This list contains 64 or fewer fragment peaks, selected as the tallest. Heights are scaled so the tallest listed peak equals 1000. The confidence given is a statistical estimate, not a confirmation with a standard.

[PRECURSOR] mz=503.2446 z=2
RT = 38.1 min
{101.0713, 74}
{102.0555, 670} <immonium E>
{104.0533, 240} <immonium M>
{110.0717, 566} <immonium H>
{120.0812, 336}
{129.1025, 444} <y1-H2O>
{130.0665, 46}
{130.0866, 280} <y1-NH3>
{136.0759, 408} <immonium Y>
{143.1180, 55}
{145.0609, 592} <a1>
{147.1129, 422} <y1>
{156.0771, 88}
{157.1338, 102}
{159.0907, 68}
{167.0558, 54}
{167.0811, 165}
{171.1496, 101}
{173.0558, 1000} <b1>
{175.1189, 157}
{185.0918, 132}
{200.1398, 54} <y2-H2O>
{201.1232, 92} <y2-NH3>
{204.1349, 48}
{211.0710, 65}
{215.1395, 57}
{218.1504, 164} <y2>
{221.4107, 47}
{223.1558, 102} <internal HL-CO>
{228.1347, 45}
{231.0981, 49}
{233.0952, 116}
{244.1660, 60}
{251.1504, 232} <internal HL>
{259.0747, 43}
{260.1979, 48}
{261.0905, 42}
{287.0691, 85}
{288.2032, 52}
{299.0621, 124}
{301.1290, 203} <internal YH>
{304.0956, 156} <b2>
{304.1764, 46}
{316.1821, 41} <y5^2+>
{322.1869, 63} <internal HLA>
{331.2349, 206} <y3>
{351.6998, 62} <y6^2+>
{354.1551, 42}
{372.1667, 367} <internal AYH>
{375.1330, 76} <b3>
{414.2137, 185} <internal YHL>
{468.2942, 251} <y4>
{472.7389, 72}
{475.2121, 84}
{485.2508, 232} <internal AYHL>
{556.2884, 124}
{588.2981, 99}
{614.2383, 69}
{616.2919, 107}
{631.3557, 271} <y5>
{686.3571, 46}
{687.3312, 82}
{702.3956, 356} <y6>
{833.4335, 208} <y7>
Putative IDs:
1. (carb)-EMAYHLAK, 99%
Modified residues: carbamylation on the N-terminus
Chemical formula: C44H68N12O13S
Calculated monoisotopic mass: 1004.4750 Da
Intensity explained: 72%
Species: Homo sapiens
Order not shown by the fragments: none

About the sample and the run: The sample analysed here came from Homo sapiens. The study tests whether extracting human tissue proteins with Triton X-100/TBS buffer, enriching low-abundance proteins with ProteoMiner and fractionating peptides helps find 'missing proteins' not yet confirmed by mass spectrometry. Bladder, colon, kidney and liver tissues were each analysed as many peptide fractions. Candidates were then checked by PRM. Experimental condition: material: liver tissue; method: LC-MS/MS, Q Exactive HF. Digestion enzyme: trypsin. Fragmentation was carried out by HCD.